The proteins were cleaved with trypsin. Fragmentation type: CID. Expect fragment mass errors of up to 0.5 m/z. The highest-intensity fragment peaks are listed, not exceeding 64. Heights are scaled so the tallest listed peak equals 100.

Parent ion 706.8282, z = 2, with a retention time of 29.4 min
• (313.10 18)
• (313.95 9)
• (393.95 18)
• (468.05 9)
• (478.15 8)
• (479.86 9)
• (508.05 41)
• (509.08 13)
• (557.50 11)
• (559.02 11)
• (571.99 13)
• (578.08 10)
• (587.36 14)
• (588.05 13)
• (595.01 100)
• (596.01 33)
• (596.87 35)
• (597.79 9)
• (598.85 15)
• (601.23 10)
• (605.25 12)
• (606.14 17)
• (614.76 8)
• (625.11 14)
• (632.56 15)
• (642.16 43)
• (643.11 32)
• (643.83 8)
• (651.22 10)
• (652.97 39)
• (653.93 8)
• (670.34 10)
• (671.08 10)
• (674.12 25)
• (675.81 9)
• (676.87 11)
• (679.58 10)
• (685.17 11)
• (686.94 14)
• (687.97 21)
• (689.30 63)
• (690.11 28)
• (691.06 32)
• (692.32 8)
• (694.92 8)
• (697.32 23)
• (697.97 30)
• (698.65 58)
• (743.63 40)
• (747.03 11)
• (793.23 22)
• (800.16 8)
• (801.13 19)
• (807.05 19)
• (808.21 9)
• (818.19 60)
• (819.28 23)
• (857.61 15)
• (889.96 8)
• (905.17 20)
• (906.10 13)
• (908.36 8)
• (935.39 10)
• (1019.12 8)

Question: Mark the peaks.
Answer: y3 (393.95); y4 (508.05); y5 (595.01); y8 (935.39); y8++ (468.05); y10++ (596.87); b4 (478.15); b5 (606.14); b7 (818.19); b8 (905.17); b9 (1019.12); b5-H2O (588.05); b7-H2O (800.16); b7-NH3 (801.13); a5 (578.08); p-NH3++ (698.65); y4 13C (509.08); y5 13C (596.01); b7 13C (819.28); b8 13C (906.10)

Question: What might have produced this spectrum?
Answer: GYQEQVLSNC(cam)SK (0.99)